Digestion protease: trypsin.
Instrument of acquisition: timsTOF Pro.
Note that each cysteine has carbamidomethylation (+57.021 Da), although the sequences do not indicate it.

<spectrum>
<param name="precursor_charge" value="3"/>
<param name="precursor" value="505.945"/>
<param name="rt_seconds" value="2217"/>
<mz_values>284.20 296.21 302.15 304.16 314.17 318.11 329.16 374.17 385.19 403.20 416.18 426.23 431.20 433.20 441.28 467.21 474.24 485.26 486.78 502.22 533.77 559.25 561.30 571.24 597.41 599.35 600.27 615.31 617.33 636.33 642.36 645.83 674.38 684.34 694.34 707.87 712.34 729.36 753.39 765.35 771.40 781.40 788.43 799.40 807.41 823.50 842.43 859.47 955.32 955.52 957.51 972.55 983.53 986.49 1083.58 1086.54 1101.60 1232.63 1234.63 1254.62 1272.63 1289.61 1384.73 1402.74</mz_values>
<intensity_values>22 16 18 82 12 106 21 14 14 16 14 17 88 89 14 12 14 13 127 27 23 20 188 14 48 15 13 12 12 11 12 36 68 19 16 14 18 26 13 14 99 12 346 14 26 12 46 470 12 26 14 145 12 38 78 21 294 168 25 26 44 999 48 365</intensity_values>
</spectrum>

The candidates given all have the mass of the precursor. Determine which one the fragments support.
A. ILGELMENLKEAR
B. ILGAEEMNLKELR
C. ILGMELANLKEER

ILGMELANLKEER, candidate C.

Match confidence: confident
Interpreted peaks: 859.47 = y7 | 1402.74 = y12 | 788.43 = y6 | 1101.60 = y9 | 561.30 = y4 | 1232.63 = y10 | 972.55 = y8 | 486.78 = y8²⁺ | 318.11 = int. GME | 771.40 = y6-NH3 | 433.20 = y3 | 431.20 = int. LGME | 304.16 = y2 | 1083.58 = y9-H2O | 674.38 = y5 | 1384.73 = y12-H2O | 842.43 = b8 | 1272.63 = y11-NH3 | 955.52 = b9 | 284.20 = b3 | 302.15 = int. LGM | 416.18 = y3-NH3 | 374.17 = int. MEL | 636.33 = y11-H2O²⁺